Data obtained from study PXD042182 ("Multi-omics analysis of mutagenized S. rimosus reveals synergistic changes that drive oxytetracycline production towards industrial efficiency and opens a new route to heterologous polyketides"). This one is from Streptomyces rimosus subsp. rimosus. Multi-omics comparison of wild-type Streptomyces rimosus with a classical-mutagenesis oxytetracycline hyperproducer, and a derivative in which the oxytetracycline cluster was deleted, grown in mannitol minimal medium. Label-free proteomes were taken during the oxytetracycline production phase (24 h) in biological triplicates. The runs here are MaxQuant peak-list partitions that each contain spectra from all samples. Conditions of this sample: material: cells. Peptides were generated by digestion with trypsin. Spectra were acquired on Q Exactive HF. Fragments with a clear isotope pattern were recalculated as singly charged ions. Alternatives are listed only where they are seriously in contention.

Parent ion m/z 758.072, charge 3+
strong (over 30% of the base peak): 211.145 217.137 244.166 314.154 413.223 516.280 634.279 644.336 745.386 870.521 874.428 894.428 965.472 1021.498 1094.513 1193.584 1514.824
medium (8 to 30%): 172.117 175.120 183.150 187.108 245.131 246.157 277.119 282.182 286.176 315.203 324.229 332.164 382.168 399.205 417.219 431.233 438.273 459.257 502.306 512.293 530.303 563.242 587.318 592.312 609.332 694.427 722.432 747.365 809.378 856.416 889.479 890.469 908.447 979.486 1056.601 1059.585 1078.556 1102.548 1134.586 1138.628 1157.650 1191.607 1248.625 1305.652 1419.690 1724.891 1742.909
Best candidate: MLSVVPLINGGGLFETGAGGSAPK (confident, 99%)
Formula: C101H166N26O31S | Monoisotopic mass: 2271.1933 Da | Intensity explained: 59% | Precursor neutral mass: 2271.194 Da
Fragment annotation:
1021.498 → y11
745.386 → y9
874.428 → y10
644.336 → y8
244.166 → y2
413.223 → b4-18
217.137 → a2
314.154 → b3-18
211.145 → int(PL)
516.280 → y6
1742.909 → y19
1419.690 → y16
1305.652 → y15
183.150 → int(PL-28)
245.131 → b2
431.233 → b4
587.318 → y7
1724.891 → y19-18
530.303 → b5
332.164 → b3
512.293 → b5-18
856.416 → y10-18
438.273 → int(PLIN)
315.203 → y3
1138.628 → b12
324.229 → int(PLI)
277.119 → int(FE)
286.176 → int(SVV)
1191.607 → y13
1248.625 → y14
187.108 → int(SV)
502.306 → a5
722.432 → b7-18
459.257 → y5
1134.586 → y12